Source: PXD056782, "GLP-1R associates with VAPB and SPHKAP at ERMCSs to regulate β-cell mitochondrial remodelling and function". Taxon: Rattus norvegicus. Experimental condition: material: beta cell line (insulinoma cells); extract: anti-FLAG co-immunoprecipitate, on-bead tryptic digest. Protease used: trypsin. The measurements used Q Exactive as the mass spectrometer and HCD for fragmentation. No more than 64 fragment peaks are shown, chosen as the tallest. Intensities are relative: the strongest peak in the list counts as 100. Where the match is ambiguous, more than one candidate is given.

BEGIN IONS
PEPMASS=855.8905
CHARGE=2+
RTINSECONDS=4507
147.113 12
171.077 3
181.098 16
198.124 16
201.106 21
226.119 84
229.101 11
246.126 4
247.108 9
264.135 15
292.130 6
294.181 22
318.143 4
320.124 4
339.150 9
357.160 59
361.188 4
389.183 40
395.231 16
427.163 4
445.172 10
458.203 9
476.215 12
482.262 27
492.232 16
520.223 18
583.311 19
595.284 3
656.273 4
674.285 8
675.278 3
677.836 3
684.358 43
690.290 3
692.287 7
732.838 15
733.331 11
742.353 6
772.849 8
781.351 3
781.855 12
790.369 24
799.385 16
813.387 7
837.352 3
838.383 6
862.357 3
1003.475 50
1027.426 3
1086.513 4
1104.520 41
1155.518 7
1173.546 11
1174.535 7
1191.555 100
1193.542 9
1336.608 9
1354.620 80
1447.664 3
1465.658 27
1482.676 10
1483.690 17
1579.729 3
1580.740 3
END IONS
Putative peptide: MPQYSTFGDTTSTFK, probability 99%
Formula: C76H111N17O26S | Theoretical neutral mass: 1709.7607 Da | Share of listed intensity explained: 86% | Bonds covered: 13 of 14 | Protein's organism: Rattus norvegicus | Observed mass: 1709.766 Da | Order not fixed by the main ion series: F7-G8
Annotation:
  147.113 y1
  198.124 PQ-28 internal
  201.106 a2
  226.119 PQ internal
  229.101 b2
  264.135 QY-28 internal
  292.130 QY internal
  294.181 y2
  320.124 FGD internal
  339.150 b3-18
  357.160 b3
  389.183 PQY internal
  395.231 y3
  476.215 PQYS internal
  482.262 y4
  492.232 a4
  520.223 b4
  583.311 y5
  684.358 y6
  690.290 b6-18
  732.838 y13-18(2+)
  733.331 y13-17(2+)
  781.855 y14-17(2+)
  790.369 y14(2+)
  799.385 y7
  1003.475 y9
  1027.426 b9
  1086.513 y10-18
  1104.520 y10
  1173.546 y11-18
  1174.535 y11-17
  1191.555 y11
  1336.608 y12-18
  1354.620 y12
  1465.658 y13-17
  1482.676 y13
  1483.690 y13+i
  1579.729 y14
  1580.740 y14+i